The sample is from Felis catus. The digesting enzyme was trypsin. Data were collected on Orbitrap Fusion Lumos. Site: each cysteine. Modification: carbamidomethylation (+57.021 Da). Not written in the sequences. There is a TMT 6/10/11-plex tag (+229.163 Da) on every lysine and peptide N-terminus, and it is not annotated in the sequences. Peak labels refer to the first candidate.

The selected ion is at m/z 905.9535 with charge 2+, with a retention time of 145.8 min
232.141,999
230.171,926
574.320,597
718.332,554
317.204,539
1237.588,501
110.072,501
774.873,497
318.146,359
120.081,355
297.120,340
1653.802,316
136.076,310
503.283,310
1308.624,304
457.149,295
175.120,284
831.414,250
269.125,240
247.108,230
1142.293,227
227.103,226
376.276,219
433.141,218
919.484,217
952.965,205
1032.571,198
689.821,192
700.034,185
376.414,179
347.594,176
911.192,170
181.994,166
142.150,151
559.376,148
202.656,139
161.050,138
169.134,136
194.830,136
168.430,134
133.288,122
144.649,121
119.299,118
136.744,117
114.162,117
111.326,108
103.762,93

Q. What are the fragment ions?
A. y1 +R (175.120); y2 +G (232.141); y11 (1237.588); y12 +A (1308.624); b1 +S (317.204); b2 +W (503.283); b3 +A (574.320); b6 +PTF (919.484); b7 +L (1032.571); imm F (120.081); tag ion (230.171)

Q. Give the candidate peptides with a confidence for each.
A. SWAPTFLSMDVDGR
ID confidence: 99%

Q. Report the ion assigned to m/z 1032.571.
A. Assignment for m/z 1032.571: b7, i.e. the first 7 residues (SWAPTFL), charge 1+.

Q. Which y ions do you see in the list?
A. y1, y2, y11 and y12.

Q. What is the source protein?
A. Aminotransferase class I/classII large domain-containing protein (AADAT, A0ABI7WUK7), residues 241 to 254.